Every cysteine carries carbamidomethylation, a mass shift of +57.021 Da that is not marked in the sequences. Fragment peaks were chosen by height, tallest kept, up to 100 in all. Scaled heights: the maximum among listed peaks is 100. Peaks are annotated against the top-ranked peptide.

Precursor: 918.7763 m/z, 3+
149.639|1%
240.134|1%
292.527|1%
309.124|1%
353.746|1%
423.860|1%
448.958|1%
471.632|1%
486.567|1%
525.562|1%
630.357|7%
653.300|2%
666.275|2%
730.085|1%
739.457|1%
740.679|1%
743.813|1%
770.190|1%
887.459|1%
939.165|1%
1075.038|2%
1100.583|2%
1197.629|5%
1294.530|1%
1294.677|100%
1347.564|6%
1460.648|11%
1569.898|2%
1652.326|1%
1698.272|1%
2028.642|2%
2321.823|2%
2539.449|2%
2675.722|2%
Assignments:
630.36  y6
887.46  y8
1197.63  y12
1294.68  y13
1347.56  b12
1460.65  b13
240.13  int. PAA
Peptide call: QMHVSSVDYGNELPPAAAEQPTSIGR
Probability correct: 0.60
Neutral mass: 2753.307 Da

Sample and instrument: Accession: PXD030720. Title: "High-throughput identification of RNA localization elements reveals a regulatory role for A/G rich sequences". Sample: Mus musculus. Sample details: material: RNA pull-down eluate from differentiated neuronal cell lysate; extract: desthiobiotinylated RNA affinity purification. The protein sample was treated with trypsin for digestion. MS instrument: Q Exactive HF. Peaks come from MaxQuant's processed lists, in which most multiply charged fragments are given as 1+.